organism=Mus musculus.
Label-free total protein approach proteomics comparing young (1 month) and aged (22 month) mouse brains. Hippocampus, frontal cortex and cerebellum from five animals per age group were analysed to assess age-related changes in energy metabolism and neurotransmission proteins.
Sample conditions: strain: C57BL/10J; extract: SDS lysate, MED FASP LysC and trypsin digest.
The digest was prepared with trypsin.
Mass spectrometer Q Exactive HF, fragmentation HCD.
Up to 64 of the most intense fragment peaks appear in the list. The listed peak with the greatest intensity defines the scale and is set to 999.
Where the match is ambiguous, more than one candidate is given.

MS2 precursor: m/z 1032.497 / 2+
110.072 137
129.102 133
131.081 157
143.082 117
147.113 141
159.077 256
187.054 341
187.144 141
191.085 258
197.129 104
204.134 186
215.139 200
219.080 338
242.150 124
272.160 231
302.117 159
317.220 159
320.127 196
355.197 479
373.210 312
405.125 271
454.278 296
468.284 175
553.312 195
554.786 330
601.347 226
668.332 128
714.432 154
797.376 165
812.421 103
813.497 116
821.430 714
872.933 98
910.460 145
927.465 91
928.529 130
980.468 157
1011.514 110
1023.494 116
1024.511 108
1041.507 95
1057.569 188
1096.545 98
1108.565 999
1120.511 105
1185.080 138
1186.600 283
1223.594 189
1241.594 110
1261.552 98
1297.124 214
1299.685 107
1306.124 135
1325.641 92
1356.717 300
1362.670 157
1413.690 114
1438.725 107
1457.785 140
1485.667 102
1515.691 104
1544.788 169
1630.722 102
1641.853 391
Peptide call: SMTCPSTGLEEDVLFHIGK
Confidence: 99%
Close rivals: nothing close
Modified residues: none
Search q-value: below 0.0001
Source protein: 2-oxoglutarate dehydrogenase complex component E1 (Ogdh, Q60597)
Protein's organism: Mus musculus
Neutral mass: 2062.979 Da
Peak identities:
immonium H 110.072
y1-H2O 129.102
int(TG-CO) 131.081
y1 147.113
int(TG) 159.077
a2 191.085
y2 204.134
b2 219.080
int(TGL) 272.160
b3-H2O 302.117
y3 317.220
b3 320.127
b4-H2O 405.125
y4 454.278
y5 601.347
y6 714.432
y15-H2O²⁺ 812.421
y7 813.497
y15²⁺ 821.430
y16²⁺ 872.933
y8 928.529
y18-NH3²⁺ 980.468
parent-H2O²⁺ 1023.494
y9 1057.569
y10 1186.600
y11 1299.685
y12 1356.717
y14 1544.788
y15 1641.853